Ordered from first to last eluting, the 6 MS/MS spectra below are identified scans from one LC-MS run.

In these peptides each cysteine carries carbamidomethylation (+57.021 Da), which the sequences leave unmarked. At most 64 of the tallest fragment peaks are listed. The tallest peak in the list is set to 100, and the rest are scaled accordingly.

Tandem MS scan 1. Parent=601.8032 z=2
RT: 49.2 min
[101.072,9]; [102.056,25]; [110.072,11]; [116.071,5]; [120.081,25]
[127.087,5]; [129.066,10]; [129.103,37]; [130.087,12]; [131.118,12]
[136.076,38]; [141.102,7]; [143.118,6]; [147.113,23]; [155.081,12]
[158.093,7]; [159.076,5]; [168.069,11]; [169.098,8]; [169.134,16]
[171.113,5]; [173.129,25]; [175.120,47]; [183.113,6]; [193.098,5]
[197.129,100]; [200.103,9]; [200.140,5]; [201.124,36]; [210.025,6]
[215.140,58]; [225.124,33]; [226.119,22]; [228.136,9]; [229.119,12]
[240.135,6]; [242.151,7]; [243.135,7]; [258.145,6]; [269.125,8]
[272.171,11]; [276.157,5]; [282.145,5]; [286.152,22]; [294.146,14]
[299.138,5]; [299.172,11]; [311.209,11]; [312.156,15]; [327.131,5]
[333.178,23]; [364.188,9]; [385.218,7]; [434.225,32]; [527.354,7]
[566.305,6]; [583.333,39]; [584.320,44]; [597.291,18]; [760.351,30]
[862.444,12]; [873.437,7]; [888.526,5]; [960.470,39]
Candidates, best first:
* [+42.0106]-SISLYYTGEK [almost certain]
Chemical formula: C55H83N11O19 | Theoretical neutral mass: 1201.5867 Da | Protein match: Nucleolin (NCL, P19338)
Fragment matches: 147.11 = y1, 276.16 = y2, 333.18 = y3, 434.23 = y4, 597.29 = y5, 760.35 = y6, 873.44 = y7, 960.47 = y8, 243.14 = b2, 129.10 = y1-H2O, 130.09 = y1-NH3, 258.15 = y2-H2O, 225.12 = b2-H2O, 312.16 = b3-H2O, 102.06 = a1, 215.14 = a2, 364.19 = SLY internal, 136.08 = immonium Y

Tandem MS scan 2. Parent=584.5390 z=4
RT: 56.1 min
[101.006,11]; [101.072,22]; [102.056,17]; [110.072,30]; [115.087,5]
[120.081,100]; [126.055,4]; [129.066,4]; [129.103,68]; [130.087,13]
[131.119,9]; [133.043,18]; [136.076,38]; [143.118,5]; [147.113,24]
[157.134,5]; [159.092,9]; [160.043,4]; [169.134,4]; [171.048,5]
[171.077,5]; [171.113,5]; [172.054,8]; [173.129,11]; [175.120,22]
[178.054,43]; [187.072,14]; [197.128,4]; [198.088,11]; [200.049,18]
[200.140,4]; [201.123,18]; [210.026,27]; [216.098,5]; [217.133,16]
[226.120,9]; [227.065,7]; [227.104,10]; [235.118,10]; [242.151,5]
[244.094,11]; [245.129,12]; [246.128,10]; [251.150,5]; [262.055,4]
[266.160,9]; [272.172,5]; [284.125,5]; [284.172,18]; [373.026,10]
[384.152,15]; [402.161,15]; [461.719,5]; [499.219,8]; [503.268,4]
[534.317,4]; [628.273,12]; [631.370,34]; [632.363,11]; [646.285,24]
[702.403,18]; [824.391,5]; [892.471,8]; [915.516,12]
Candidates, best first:
* QSGEPFLQDGSCINVAPHLHK via the M+1 peak [highly likely]
Chemical formula: C101H156N30O32S | Theoretical neutral mass: 2333.1223 Da | Protein match: Lysine-specific demethylase 3B (KDM3B, Q7LBC6)
Fragment matches: 147.11 = y1, 284.17 = y2, 534.32 = y4, 631.37 = y5, 702.40 = y6, 915.52 = y8, 216.10 = b2, 402.16 = b4, 499.22 = b5, 646.29 = b6, 129.10 = y1-H2O, 130.09 = y1-NH3, 266.16 = y2-H2O, 198.09 = b2-H2O, 384.15 = b4-H2O, 628.27 = b6-H2O, 101.07 = a1, 245.13 = a3, 143.12 = VA-CO internal, 171.11 = VA internal, 187.07 = GE internal, 227.10 = EP internal, 235.12 = PH internal, 242.15 = LQ internal, 244.09 = QD internal, 251.15 = HL internal, 284.13 = GEP internal, 102.06 = immonium E, 110.07 = immonium H, 120.08 = immonium F, 133.04 = immonium C(cam)

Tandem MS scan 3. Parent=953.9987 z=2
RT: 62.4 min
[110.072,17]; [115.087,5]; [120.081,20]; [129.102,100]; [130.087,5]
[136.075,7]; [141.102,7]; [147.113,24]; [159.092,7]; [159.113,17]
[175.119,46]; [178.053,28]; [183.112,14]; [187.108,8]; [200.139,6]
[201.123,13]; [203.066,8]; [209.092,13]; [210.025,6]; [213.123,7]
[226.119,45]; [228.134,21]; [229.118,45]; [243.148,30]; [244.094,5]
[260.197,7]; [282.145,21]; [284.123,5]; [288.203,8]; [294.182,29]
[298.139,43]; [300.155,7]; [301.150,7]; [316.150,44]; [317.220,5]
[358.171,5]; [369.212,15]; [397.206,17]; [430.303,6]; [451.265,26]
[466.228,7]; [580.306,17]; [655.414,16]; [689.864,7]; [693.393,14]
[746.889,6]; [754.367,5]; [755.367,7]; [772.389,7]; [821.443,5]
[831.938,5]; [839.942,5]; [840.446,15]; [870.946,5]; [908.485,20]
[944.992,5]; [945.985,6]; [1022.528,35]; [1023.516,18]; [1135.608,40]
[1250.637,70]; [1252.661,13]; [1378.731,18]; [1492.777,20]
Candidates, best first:
* LDSVNKDLNSQLEYLR [almost certain]
Chemical formula: C82H135N23O29 | Theoretical neutral mass: 1905.9796 Da | Protein match: Structural maintenance of chromosomes flexible hinge domain-containing protein 1 (SMCHD1, A6NHR9)
Fragment matches: 175.12 = y1, 288.20 = y2, 451.27 = y3, 580.31 = y4, 693.39 = y5, 821.44 = y6, 908.49 = y7, 1022.53 = y8, 1135.61 = y9, 1250.64 = y10, 1378.73 = y11, 689.86 = y11++, 1492.78 = y12, 746.89 = y12++, 839.94 = y14++, 229.12 = b2, 316.15 = b3, 772.39 = b7, 298.14 = b3-H2O, 397.21 = b4-H2O, 754.37 = b7-H2O, 201.12 = a2, 944.99 = precursor-H2O++, 159.11 = SV-CO internal, 187.11 = SV internal, 200.14 = LN-CO internal, 203.07 = DS internal, 228.13 = LN internal, 301.15 = SVN internal, 358.17 = NKD internal, 136.08 = immonium Y

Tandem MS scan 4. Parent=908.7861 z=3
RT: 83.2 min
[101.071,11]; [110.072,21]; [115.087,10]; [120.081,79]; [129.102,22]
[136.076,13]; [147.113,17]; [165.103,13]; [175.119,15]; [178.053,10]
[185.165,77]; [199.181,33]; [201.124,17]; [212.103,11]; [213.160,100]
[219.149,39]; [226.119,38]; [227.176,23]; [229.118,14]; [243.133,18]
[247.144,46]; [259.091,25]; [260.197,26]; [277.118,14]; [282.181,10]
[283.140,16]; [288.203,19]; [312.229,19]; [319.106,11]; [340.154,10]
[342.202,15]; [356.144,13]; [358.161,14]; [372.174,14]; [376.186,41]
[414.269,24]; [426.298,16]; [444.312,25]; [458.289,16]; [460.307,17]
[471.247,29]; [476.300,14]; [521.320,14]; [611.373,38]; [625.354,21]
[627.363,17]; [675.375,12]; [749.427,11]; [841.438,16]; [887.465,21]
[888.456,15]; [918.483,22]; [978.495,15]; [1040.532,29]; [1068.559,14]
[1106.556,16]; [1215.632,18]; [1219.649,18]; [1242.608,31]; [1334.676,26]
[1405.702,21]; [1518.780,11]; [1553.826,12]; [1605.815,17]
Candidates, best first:
* VLEEVCASPQGPGALFVQSHLEDLK via the M+1 peak [highly likely]
* VLEEVCASPQ[+0.9840]GPGALFVQSHLEDLK [less likely]
Chemical formula: C120H191N31O39S | Theoretical neutral mass: 2722.3636 Da | Protein match: RRP12-like protein (RRP12, Q5JTH9)
Fragment matches for the leading candidate: 147.11 = y1, 260.20 = y2, 841.44 = y7, 1068.56 = y9, 1215.63 = y10, 1553.83 = y14, 918.48 = y17++, 213.16 = b2, 342.20 = b3, 471.25 = b4, 129.10 = y1-H2O, 185.17 = a2, 212.10 = GPG internal, 226.12 = PGA internal, 283.14 = PQG internal, 319.11 = CAS internal, 358.16 = EEV internal, 372.17 = LEE internal, 101.07 = immonium Q, 110.07 = immonium H, 120.08 = immonium F

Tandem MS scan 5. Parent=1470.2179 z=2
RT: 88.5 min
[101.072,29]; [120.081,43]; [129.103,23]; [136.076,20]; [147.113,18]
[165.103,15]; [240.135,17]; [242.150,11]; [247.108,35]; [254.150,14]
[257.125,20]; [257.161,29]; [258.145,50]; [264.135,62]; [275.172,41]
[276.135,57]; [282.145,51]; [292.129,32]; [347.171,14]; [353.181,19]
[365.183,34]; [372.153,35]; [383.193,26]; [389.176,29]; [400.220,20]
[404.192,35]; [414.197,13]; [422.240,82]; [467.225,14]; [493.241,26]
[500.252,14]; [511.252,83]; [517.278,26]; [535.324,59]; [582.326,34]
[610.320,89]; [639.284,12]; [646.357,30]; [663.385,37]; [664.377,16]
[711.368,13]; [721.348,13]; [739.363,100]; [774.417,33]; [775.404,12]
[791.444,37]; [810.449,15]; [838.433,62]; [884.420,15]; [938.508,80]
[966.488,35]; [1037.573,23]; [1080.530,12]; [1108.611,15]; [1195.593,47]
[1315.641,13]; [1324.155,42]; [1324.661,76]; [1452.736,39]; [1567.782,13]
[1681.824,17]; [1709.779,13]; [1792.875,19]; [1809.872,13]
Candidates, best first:
* QYPPSTQVEVQNDGAESAVFQQLFQK via the M+1 peak [highly likely]
Chemical formula: C130H196N34O44 | Theoretical neutral mass: 2937.4145 Da | Protein match: Villin-1 (VIL1, P09327)
Fragment matches: 147.11 = y1, 275.17 = y2, 422.24 = y3, 535.32 = y4, 663.39 = y5, 791.44 = y6, 938.51 = y7, 1037.57 = y8, 1108.61 = y9, 1452.74 = y13, 1567.78 = y14, 1681.82 = y15, 1809.87 = y16, 1324.16 = y24++, 292.13 = b2, 389.18 = b3, 129.10 = y1-H2O, 257.16 = y2-H2O, 258.15 = y2-NH3, 646.36 = y5-NH3, 774.42 = y6-NH3, 1792.88 = y16-NH3, 1315.64 = y24-NH3++, 372.15 = b3-NH3, 884.42 = b8-NH3, 101.07 = a1, 264.14 = a2, 242.15 = QL internal, 257.13 = QQ internal, 276.14 = FQ internal, 282.15 = PPS internal, 383.19 = PPST internal, 404.19 = FQQ internal, 414.20 = PSTQ internal, 511.25 = PPSTQ internal, 517.28 = FQQL internal, 610.32 = PPSTQV internal, 120.08 = immonium F, 136.08 = immonium Y, 1324.66 = y24++ 13C

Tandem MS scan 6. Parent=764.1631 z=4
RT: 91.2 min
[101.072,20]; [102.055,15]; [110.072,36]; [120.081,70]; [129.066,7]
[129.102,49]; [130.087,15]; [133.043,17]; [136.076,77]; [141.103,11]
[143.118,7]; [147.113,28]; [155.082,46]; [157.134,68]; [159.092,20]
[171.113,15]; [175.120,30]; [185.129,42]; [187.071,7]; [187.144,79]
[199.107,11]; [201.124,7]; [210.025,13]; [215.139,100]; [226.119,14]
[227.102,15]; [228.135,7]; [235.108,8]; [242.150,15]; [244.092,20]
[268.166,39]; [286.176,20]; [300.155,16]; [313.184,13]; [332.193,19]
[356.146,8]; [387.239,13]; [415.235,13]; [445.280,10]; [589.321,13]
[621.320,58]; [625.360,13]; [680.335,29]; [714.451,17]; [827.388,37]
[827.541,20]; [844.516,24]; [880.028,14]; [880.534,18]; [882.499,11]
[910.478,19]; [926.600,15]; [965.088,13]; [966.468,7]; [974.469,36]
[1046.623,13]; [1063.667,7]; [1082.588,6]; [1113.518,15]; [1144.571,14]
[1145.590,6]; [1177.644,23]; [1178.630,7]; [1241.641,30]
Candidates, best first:
* LAGDACTCLYAVAPSKVNVHVLGVLLGQK [highly likely]
Chemical formula: C135H225N37O39S2 | Theoretical neutral mass: 3052.6202 Da | Protein match: Superkiller complex protein 3 (SKIC3, Q6PGP7)
Fragment matches: 147.11 = y1, 332.19 = y3, 445.28 = y4, 714.45 = y7, 827.54 = y8, 926.60 = y9, 1063.67 = y10, 844.52 = y16++, 880.03 = y17++, 965.09 = y19++, 1046.62 = y20++, 185.13 = b2, 242.15 = b3, 129.10 = y1-H2O, 130.09 = y1-NH3, 157.13 = a2, 244.09 = AGD internal, 268.17 = VAP internal, 101.07 = immonium Q, 110.07 = immonium H, 133.04 = immonium C(cam), 136.08 = immonium Y, 880.53 = y17++ 13C

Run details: Species sampled: Homo sapiens. Recorded for this sample: material: colon tissue; method: LC-MS/MS, Q Exactive HF. Enzyme: trypsin. Frag. method: HCD.